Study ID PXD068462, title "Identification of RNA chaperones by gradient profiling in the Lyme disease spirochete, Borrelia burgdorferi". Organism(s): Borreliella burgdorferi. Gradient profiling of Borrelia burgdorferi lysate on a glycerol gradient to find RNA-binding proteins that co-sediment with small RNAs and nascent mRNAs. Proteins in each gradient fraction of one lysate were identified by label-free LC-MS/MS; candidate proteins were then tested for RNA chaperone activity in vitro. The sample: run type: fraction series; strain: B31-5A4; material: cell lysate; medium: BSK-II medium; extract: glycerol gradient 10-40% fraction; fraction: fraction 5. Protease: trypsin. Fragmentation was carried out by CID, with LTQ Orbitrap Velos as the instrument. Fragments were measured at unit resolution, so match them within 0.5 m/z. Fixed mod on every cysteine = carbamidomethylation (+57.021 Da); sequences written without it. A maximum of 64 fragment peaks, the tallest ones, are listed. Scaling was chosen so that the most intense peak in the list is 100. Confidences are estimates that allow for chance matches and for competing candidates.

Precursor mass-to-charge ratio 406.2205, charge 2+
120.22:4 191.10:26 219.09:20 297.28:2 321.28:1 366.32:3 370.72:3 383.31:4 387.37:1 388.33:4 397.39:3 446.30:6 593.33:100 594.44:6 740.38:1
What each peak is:
ion	m/z
y4	446.30
y5 +F	593.33
y5^2	297.28
y6 +F	740.38
y6^2	370.72
b2 +AF	219.09
b3 +F	366.32
a2	191.10
precursor-18^2	397.39
imm(F)	120.22
y5 isotope	594.44
Leading candidate: AFFEKGI, high, 95%
Molecular formula: C40H58N8O10 | Intensity explained: 95% | Bond coverage: 3 of 6 | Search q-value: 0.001 | Protein match: Probable M18 family aminopeptidase 2 (apeB, O51572) | Organism: Borreliella burgdorferi | Measured neutral mass: 810.426 Da